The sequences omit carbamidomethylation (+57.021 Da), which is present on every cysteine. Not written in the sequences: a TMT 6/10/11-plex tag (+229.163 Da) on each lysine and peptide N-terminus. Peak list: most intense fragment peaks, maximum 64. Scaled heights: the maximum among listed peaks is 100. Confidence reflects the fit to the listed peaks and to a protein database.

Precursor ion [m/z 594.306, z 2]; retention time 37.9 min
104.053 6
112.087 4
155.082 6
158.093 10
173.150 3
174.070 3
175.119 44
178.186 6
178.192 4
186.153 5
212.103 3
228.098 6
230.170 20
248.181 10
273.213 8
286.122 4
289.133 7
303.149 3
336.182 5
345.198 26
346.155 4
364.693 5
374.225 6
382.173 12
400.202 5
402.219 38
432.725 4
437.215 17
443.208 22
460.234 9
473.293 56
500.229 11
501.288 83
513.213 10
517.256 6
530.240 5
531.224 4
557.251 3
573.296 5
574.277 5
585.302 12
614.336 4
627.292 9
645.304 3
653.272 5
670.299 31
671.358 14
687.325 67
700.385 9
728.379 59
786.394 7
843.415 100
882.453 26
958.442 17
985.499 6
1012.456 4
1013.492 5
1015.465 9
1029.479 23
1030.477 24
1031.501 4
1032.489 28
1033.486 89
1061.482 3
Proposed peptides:
* DGVP[+15.9949]GGPGMR (confidence 90%)
Modified residues: oxidation on P4
Molecular formula: C46[13C]4H83N14[15N]O16S
From protein: Collagen alpha-1(III) chain (COL3A1, P02461)
Residues: 527-536
Species: Homo sapiens
Observed mass: 1186.597 Da
Assignments:
104.053 6 immonium M
112.087 4 immonium R-NH3
155.082 6 internal-GP
158.093 10 y1-NH3
173.150 3 none
174.070 3 none
175.119 44 y1
178.186 6 none
178.192 4 none
186.153 5 none
212.103 3 internal-GGP
228.098 6 internal-P[+15.9949]GG
230.170 20 tag ion
248.181 10 none
273.213 8 none
286.122 4 internal-PGM
289.133 7 y2-NH3
303.149 3 none
336.182 5 none
345.198 26 b1
346.155 4 y3-NH3
364.693 5 none
374.225 6 a2
382.173 12 internal-P[+15.9949]GGPG
400.202 5 none
402.219 38 b2
432.725 4 none
437.215 17 none
443.208 22 y4-NH3
460.234 9 y4
473.293 56 a3
500.229 11 y5-NH3
501.288 83 b3
513.213 10 internal-P[+15.9949]GGPGM
517.256 6 y5
530.240 5 none
531.224 4 none
557.251 3 y6-NH3
573.296 5 none
574.277 5 y6
585.302 12 p-H2O++
614.336 4 b4
627.292 9 none
645.304 3 none
653.272 5 none
670.299 31 y7-NH3
671.358 14 b5
687.325 67 y7
700.385 9 a6
728.379 59 b6
786.394 7 y8
843.415 100 y9
882.453 26 b8
958.442 17 none
985.499 6 a9
1012.456 4 none
1013.492 5 b9
1015.465 9 none
1029.479 23 none
1030.477 24 none
1031.501 4 none
1032.489 28 none
1033.486 89 none
1061.482 3 none

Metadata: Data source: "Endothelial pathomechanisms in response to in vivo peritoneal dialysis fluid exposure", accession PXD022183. The sample under study is from Homo sapiens. Proteins were cut into peptides with trypsin. Instrument: Q Exactive, HCD.